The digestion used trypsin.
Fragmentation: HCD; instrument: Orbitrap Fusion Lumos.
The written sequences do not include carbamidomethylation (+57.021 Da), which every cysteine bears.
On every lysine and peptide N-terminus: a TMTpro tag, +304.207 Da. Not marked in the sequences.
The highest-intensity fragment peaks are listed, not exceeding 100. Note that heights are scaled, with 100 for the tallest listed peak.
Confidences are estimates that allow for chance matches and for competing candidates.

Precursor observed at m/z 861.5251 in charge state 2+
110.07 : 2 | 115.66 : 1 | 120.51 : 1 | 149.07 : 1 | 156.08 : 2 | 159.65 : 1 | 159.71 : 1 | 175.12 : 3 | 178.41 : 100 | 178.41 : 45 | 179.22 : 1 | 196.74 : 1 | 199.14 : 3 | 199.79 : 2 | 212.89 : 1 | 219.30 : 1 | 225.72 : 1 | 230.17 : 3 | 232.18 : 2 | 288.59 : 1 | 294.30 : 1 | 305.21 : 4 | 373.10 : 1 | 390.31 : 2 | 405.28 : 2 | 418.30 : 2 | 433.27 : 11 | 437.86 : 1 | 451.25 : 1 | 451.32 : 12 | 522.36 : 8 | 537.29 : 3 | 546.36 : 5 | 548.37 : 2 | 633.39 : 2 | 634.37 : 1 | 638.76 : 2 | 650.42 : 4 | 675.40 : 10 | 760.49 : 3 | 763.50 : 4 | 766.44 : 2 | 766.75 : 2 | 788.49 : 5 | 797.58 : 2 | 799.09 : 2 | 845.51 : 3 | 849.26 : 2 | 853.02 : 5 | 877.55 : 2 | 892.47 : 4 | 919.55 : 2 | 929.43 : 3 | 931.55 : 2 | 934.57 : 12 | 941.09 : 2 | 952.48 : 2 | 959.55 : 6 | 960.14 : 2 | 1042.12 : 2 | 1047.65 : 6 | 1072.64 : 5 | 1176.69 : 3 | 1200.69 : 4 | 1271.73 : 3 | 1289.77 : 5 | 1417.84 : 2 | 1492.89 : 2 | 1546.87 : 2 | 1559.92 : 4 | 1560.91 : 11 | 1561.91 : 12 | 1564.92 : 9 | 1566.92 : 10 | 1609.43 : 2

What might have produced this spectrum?
QLELGNLQAK
How sure: very strong, 99%

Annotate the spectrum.
cleaved tag at 305.21 | a1 at 405.28 | b1 at 433.27 | y1 at 451.32 | y2 at 522.36 | b2 at 546.36 | y3-NH3 at 633.39 | y3 at 650.42 | b3 at 675.40 | a4 at 760.49 | y4 at 763.50 | b4 at 788.49 | b5 at 845.51 | precursor-NH3++ at 853.02 | y5 at 877.55 | a6 at 931.55 | y6 at 934.57 | b6 at 959.55 | y7 at 1047.65 | b7 at 1072.64 | y8 at 1176.69 | b8 at 1200.69 | b9 at 1271.73 | y9 at 1289.77

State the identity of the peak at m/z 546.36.
The peak at m/z 546.36 is the ion b2, which here means the first 2 residues (QL), charge 1+.

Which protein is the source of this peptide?
CAP-Gly domain-containing linker protein 2 (CLIP2, Q9UDT6), residues 661 to 670.

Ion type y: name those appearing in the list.
y1, y2, y3, y4, y5, y6, y7, y8 and y9.

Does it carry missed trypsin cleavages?
There are none.